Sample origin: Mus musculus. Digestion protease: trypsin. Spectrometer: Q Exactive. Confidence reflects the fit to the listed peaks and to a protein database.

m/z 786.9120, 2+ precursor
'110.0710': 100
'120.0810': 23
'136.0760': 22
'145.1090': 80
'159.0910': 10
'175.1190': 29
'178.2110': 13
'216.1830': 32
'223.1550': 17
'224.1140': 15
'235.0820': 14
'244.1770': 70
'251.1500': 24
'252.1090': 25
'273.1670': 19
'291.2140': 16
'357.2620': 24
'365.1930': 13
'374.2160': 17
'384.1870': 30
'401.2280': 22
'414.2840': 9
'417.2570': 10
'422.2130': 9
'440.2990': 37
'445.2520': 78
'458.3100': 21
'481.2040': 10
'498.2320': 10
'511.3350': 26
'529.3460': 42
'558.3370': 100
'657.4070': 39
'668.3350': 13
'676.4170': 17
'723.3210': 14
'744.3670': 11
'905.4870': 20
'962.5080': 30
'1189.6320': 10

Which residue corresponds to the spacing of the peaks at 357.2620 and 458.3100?
The gap equals 101.0480 and corresponds to threonine (T), which has a residue mass of 101.0477.

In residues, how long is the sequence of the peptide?
It has 13 residues.

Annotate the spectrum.
110.0710: H immonium
145.1090: tag ion
244.1770: b1
529.3460: b4
440.2990: b3-H2O
216.1830: a1
384.1870: y3
962.5080: b8
511.3350: b4-H2O
252.1090: internal NH
251.1500: internal HL
357.2620: b2
120.0810: F immonium
458.3100: b3
905.4870: b7
676.4170: b5
223.1550: internal HL-CO
224.1140: internal NH-CO
668.3350: y6
365.1930: internal LNH
481.2040: y4-NH3
498.2320: y4
1189.6320: b10
422.2130: internal GLNH

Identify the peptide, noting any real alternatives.
[iTRAQ4plex]-VITAFNDGLNHLD
Posterior probability: 99%
Not ruled out: none in contention

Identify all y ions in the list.
y3, y4 and y6.

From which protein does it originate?
Hemoglobin subunit beta-1 (Hbb-b1, P02088), residues 68 to 80 (other genes whose proteins hold it: 2).